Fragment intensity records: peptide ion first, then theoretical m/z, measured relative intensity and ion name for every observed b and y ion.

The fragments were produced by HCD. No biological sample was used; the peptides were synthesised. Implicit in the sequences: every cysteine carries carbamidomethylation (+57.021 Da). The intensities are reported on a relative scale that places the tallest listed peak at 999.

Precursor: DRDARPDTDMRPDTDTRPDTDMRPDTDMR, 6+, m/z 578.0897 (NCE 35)
<pre>
175.119|173 (y1)
272.135|68 (b2)
306.159|999 (y2)
307.654|62 (b5²⁺)
356.180|46 (b6²⁺)
387.162|404 (b3)
413.694|173 (b7²⁺)
443.870|23 (b11³⁺)
458.199|29 (b4)
464.218|131 (b8²⁺)
476.221|35 (b12³⁺)
511.231|574 (y8²⁺)
514.564|72 (b13³⁺)
521.731|595 (b9²⁺)
522.234|391 (y4)
548.246|68 (b14³⁺)
569.591|382 (y14³⁺)
586.588|462 (b15³⁺)
587.251|212 (b10²⁺)
614.300|35 (b5)
619.269|86 (y10²⁺)
641.616|26 (y16³⁺)
665.302|43 (b11²⁺)
712.309|58 (y18³⁺)
725.308|95 (y12²⁺)
734.314|100 (y6)
</pre>

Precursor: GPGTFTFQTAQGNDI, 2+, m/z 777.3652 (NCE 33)
<pre>
132.102|408 (y1)
155.081|336 (b2)
247.129|999 (y2)
313.151|319 (b4)
361.172|180 (y3)
418.193|256 (y4)
460.219|530 (b5)
546.252|397 (y5)
561.267|298 (b6)
617.289|271 (y6)
836.394|315 (b8)
937.441|269 (b9)
1008.479|356 (b10)
</pre>

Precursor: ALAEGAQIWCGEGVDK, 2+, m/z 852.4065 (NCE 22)
<pre>
147.113|58 (y1)
185.128|178 (b2)
256.166|186 (b3)
262.140|208 (y2)
361.208|36 (y3)
385.208|197 (b4)
418.230|213 (y4)
442.230|90 (b5)
513.267|233 (b6)
547.272|36 (y5)
596.277|21 (y10²⁺)
604.294|257 (y6)
631.795|12 (y11²⁺)
641.325|308 (b7)
660.306|32 (y12²⁺)
724.827|265 (y13²⁺)
754.409|512 (b8)
760.346|511 (y14²⁺)
764.324|392 (y7)
816.888|38 (y15²⁺)
940.489|152 (b9)
950.404|999 (y8)
1063.488|410 (y9)
1100.519|81 (b10)
1157.541|14 (b11)
1191.546|333 (y10)
1262.583|109 (y11)
1286.583|64 (b12)
1319.605|317 (y12)
1343.605|18 (b13)
1442.673|57 (b14)
1448.647|84 (y13)
1519.685|71 (y14)
1557.700|26 (b15)
</pre>

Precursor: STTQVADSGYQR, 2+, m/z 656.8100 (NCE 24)
<pre>
175.119|39 (y1)
189.087|73 (b2)
290.135|12 (b3)
303.178|35 (y2)
398.683|4 (y7²⁺)
418.193|148 (b4)
448.217|3 (y8²⁺)
466.241|31 (y3)
512.246|66 (y9²⁺)
517.262|189 (b5)
523.262|98 (y4)
562.770|193 (y10²⁺)
588.299|45 (b6)
610.294|198 (y5)
613.294|13 (y11²⁺)
703.326|27 (b7)
725.321|304 (y6)
790.358|14 (b8)
796.358|999 (y7)
847.379|11 (b9)
895.427|486 (y8)
1010.443|10 (b10)
1023.485|115 (y9)
1124.533|75 (y10)
1138.501|9 (b11)
</pre>

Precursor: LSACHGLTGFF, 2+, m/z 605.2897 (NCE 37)
<pre>
166.086|999 (y1)
201.123|97 (b2)
313.155|149 (y2)
569.250|113 (b5)
626.271|278 (b6)
739.356|125 (b7)
840.403|36 (b8)
897.425|182 (b9)
</pre>

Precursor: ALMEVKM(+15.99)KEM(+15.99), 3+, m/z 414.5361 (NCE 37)
<pre>
166.053|999 (y1)
185.128|620 (b2)
295.096|246 (y2)
316.169|37 (b3)
349.664|374 (y5²⁺)
399.198|472 (y6²⁺)
423.191|899 (y3)
463.720|78 (y7²⁺)
529.240|237 (y8²⁺)
570.226|766 (y4)
698.321|533 (y5)
797.390|294 (y6)
926.432|114 (y7)
</pre>

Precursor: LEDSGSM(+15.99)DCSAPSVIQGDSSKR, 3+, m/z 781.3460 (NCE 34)
<pre>
175.119|323 (y1)
243.134|345 (b2)
303.214|65 (y2)
358.161|135 (b3)
389.196|34 (y7²⁺)
390.246|62 (y3)
445.193|53 (b4)
445.738|80 (y8²⁺)
477.278|465 (y4)
587.315|302 (y11²⁺)
592.305|88 (y5)
649.326|878 (y6)
736.282|53 (b7)
777.385|999 (y7)
851.309|58 (b8)
890.469|722 (y8)
989.537|146 (y9)
1050.452|56 (y20²⁺)
1076.569|221 (y10)
1169.409|62 (b11)
1173.622|953 (y11)
1244.659|95 (y12)
1331.691|98 (y13)
1491.722|41 (y14)
</pre>

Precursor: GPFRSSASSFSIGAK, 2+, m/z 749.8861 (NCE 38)
<pre>
147.113|883 (y1)
155.081|226 (b2)
218.150|477 (y2)
275.171|999 (y3)
388.255|225 (y4)
458.251|132 (b4)
545.283|93 (b5)
556.262|103 (b11²⁺)
599.315|85 (y12²⁺)
703.352|127 (b7)
721.375|91 (y14²⁺)
790.384|181 (b8)
867.457|85 (y9)
877.416|321 (b9)
1024.485|164 (b10)
1111.517|499 (b11)
1197.622|286 (y12)
1281.622|137 (b13)
1352.659|131 (b14)
</pre>

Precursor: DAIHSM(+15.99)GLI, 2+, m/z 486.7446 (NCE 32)
<pre>
132.102|575 (y1)
187.071|62 (b2)
245.186|40 (y2)
262.627|8 (b5²⁺)
336.145|37 (b6²⁺)
364.655|72 (b7²⁺)
437.214|187 (b4)
524.246|124 (b5)
671.282|124 (b6)
673.334|13 (y6)
728.303|999 (b7)
841.387|169 (b8)
</pre>

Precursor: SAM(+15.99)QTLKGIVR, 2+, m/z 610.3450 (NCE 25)
<pre>
159.076|50 (b2)
175.119|338 (y1)
274.187|121 (y2)
306.112|62 (b3)
434.170|129 (b4)
444.293|539 (y4)
457.793|118 (y8²⁺)
531.310|999 (y9²⁺)
535.218|158 (b5)
566.829|133 (y10²⁺)
572.388|309 (y5)
648.302|109 (b6)
685.472|272 (y6)
786.520|446 (y7)
914.578|310 (y8)
946.503|51 (b9)
1045.571|124 (b10)
</pre>